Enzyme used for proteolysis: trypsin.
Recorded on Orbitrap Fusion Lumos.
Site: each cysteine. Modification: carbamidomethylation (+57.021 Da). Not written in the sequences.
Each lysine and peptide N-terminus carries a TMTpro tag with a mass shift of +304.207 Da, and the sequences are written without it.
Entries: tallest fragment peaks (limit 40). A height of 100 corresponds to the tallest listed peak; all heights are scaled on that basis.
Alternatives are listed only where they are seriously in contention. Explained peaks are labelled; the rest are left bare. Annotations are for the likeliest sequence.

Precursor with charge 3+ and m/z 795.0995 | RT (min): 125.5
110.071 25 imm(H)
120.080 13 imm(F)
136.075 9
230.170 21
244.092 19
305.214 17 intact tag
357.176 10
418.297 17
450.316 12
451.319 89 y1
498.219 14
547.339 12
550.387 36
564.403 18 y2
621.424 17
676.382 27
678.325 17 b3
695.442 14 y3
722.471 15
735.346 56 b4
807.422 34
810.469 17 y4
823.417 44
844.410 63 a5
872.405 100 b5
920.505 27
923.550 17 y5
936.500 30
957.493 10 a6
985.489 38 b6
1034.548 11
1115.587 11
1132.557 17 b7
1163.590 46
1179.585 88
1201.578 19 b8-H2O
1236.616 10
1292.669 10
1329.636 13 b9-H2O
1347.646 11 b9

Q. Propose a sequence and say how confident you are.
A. EEDGHLFSQLLDMLK, almost certain